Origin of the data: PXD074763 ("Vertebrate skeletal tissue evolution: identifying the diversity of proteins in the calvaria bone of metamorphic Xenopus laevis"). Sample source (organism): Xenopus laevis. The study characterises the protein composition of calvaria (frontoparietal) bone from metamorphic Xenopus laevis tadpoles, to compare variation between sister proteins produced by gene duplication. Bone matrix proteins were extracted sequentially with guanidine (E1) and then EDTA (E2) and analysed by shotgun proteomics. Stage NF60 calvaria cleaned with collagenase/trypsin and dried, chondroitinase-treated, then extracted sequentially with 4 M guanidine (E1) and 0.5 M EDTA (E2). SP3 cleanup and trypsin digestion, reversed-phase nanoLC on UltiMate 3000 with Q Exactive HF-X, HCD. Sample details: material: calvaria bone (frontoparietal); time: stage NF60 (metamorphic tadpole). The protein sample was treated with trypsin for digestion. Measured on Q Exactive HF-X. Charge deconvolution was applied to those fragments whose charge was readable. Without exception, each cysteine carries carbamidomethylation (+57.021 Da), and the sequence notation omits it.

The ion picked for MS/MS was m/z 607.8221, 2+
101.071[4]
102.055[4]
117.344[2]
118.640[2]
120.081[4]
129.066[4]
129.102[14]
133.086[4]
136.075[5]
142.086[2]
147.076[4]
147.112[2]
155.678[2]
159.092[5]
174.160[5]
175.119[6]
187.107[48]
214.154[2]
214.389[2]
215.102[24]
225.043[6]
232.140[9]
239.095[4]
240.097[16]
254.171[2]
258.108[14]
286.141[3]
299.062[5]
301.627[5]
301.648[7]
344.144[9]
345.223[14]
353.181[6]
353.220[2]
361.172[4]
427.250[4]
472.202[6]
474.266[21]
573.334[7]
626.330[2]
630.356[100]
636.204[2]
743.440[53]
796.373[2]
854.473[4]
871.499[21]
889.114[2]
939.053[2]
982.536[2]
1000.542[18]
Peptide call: DVEQLGVEIGR
Confidence: almost certain, 99%
Elemental formula: C51H87N15O19 | Calculated mass: 1213.6303 Da | Bonds covered: 9 of 10 | Residues whose order the peaks leave open: D1-V2
Fragment matches: y6 (630.356) | y7 (743.440) | a2 (187.107) | b2 (215.102) | y8 (871.499) | y4 (474.266) | y9 (1000.542) | internal-EQ-H2O (240.097) | y3 (345.223) | internal-EQ (258.108) | b3 (344.144) | y2 (232.140) | y5 (573.334) | y1 (175.119) | b4 (472.202) | y8-H2O++ (427.250) | Q immonium (101.071) | y8-NH3 (854.473) | E immonium (102.055) | internal-GVE (286.141) | y9-H2O (982.536)